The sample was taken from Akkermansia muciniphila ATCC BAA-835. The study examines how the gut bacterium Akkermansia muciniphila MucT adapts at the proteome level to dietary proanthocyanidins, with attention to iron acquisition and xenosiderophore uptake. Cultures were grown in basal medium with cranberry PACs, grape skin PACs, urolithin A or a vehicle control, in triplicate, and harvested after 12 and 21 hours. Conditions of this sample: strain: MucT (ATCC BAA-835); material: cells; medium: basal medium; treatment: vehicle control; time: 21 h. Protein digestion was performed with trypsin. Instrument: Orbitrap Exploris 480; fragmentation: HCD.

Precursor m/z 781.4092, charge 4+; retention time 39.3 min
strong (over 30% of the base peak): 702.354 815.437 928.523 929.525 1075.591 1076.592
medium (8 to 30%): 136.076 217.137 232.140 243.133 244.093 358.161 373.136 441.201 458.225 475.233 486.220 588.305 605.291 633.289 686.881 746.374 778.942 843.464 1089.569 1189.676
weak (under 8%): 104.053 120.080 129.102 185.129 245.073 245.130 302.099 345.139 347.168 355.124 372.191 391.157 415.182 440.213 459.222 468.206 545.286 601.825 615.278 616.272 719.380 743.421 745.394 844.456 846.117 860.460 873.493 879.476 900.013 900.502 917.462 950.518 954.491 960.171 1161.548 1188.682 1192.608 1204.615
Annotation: 217.137: a2, 843.464: y16²⁺, 686.881: y13²⁺, 588.305: b5, 778.942: y15²⁺, 136.076: imm(Y), 1089.569: y10, 743.421: y14²⁺, 245.130: b2, 960.171: y26³⁺, 1161.548: b10, 745.394: y7, 601.825: y11²⁺, 104.053: imm(M), 900.013: y17²⁺, 873.493: y8, 917.462: b8, 545.286: y10²⁺
Rank 1: MLELTKSNEDYLEAIGLLSEKNGTAQVR - 90%
Molecular formula: C134H224N36O47S | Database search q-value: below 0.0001 | Protein match: Transcriptional regulator MntR (Amuc_0246, B2UME0) | Residues: 1-28 | Measured neutral mass: 3121.608 Da | Order not fixed by the main ion series: M1-L2, E3-T5, K6-N8, E9-D10, G16-L17, S19-E20, N22-R28
Further peaks fit a co-eluting peptide: AGDELFIINLQDGR, charge 2, m/z 780.91; its peaks: 232.140: y2, 244.093: b3, 347.168: y3, 373.136: b4, 486.220: b5, 633.289: b6, 702.354: y6, 746.374: b7, 815.437: y7, 928.523: y8, 1075.591: y9, 1188.682: y10